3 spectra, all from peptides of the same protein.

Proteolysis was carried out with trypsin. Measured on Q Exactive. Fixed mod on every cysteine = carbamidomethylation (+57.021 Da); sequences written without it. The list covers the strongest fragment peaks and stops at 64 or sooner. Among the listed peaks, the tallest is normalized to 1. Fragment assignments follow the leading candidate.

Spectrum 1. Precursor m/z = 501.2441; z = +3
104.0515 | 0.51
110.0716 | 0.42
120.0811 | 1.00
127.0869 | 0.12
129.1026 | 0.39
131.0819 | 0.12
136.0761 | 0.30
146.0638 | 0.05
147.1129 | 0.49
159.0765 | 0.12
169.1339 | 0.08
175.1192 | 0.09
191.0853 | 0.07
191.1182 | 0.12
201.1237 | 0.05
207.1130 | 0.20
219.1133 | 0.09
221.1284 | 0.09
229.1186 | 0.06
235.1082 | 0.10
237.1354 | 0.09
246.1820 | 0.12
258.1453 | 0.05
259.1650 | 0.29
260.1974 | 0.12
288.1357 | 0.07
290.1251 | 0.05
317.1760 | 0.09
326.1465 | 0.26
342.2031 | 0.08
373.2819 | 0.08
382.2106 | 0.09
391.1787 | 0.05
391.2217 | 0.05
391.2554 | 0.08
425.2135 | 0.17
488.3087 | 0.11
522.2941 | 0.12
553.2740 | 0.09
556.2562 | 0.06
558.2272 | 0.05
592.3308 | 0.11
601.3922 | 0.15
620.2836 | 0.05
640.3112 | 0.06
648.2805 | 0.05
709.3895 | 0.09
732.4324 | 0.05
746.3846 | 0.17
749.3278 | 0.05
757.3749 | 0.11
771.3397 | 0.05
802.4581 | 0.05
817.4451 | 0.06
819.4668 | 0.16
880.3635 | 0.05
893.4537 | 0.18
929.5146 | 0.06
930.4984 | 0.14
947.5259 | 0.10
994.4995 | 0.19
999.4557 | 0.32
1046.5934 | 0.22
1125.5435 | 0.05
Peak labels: 147.1129 y1 | 246.1820 y2 | 522.2941 y4 | 746.3846 y6 | 893.4537 y7 | 994.4995 y8 | 1125.5435 y9 | 159.0765 b2 | 129.1026 y1-H2O | 288.1357 b3-H2O | 131.0819 a2 | 104.0515 imm M | 110.0716 imm H | 120.0811 imm F
Hits:
1. ASFAMTFSHFEVK - 0.99
Looks chimeric with: MSTHVQSMLDLIK [z=3] - 260.1974 y2 | 373.2819 y3 | 488.3087 y4 | 556.2562 b5 | 601.3922 y5 | 732.4324 y6 | 819.4668 y7 | 947.5259 y8 | 1046.5934 y9

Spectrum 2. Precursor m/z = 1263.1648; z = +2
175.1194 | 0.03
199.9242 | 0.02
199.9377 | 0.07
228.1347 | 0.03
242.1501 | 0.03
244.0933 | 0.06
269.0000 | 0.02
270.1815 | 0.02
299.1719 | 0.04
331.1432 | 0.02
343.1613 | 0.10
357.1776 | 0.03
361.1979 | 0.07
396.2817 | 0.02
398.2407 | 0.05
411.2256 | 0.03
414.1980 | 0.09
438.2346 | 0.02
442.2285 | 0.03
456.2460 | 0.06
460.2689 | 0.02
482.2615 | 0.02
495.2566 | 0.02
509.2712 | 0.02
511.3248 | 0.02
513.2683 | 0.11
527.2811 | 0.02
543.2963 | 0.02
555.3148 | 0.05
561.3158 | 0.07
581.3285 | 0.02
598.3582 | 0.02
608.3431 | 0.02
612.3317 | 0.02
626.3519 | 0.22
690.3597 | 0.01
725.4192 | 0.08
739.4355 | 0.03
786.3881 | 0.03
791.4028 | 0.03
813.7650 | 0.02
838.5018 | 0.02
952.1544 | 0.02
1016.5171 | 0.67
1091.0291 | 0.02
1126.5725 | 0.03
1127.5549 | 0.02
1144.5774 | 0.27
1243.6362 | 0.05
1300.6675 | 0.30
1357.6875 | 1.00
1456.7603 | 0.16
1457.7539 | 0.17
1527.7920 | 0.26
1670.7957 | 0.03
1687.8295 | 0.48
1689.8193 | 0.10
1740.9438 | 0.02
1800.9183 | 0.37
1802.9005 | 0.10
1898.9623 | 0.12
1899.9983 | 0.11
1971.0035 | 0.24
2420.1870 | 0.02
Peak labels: 175.1194 y1 | 361.1979 y2 | 460.2689 y3 | 561.3158 y4 | 690.3597 y5 | 791.4028 y6 | 1016.5171 y8 | 1144.5774 y9 | 1243.6362 y10 | 1300.6675 y11 | 1357.6875 y12 | 1456.7603 y13 | 1527.7920 y14 | 1687.8295 y15 | 1800.9183 y16 | 1899.9983 y17 | 1971.0035 y18 | 456.2460 b5 | 555.3148 b6 | 626.3519 b7 | 725.4192 b8 | 838.5018 b9 | 1126.5725 y9-H2O | 1127.5549 y9-NH3 | 1670.7957 y15-NH3 | 438.2346 b5-H2O | 608.3431 b7-H2O | 598.3582 a7 | 228.1347 internal-VQ | 242.1501 internal-AVA | 244.0933 internal-DGA | 270.1815 internal-VAV | 299.1719 internal-GAVA | 331.1432 internal-CAV | 343.1613 internal-DGAV | 357.1776 internal-LDGA | 1457.7539 y13 13C
Hits:
1. VLDGAVAVLCAVGGVQPQTETVWR - 0.99

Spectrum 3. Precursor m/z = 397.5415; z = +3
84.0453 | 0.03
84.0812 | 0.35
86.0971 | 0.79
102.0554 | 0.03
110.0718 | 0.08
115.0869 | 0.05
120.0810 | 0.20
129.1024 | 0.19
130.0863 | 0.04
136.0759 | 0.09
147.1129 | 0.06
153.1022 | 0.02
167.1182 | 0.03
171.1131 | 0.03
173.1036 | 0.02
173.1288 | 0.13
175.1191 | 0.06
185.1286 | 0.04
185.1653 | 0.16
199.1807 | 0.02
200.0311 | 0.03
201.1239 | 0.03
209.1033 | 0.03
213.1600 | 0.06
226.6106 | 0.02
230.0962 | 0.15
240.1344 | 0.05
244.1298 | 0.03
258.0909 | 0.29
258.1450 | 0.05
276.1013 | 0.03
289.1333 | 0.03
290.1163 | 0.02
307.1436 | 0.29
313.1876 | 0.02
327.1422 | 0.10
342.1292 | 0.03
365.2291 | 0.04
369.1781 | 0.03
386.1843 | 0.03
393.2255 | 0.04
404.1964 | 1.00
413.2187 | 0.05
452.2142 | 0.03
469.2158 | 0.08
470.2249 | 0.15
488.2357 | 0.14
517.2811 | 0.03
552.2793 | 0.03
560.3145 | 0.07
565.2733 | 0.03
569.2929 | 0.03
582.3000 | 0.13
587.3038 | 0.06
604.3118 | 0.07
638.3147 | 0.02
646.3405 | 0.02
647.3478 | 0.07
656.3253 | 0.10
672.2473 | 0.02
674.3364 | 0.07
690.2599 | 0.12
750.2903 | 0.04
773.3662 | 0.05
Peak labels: 147.1129 y1 | 307.1436 y2 | 404.1964 y3 | 517.2811 y4 | 604.3118 y5 | 258.1450 b2 | 488.2357 b4 | 587.3038 b5 | 674.3364 b6 | 129.1024 y1-H2O | 130.0863 y1-NH3 | 289.1333 y2-H2O | 290.1163 y2-NH3 | 386.1843 y3-H2O | 240.1344 b2-H2O | 369.1781 b3-H2O | 470.2249 b4-H2O | 569.2929 b5-H2O | 656.3253 b6-H2O | 646.3405 a6 | 173.1288 internal-TV-CO | 201.1239 internal-TV | 230.0962 internal-PC-CO | 258.0909 internal-PC | 84.0453 imm E-H2O | 84.0812 imm K-NH3 | 86.0971 imm L/I | 102.0554 imm E
Hits:
1. KEETVSIPCK - 0.99

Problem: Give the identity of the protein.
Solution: Elongation factor G (fusA, A0A0B7GWM9, Treponema phagedenis).

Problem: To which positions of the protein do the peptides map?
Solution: VLDGAVAVLCAVGGVQPQTETVWR (93-116), KEETVSIPCK (290-299), ASFAMTFSHFEVK (669-681).

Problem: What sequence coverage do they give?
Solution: The peptides include 47 of the 685 residues of the protein (7%).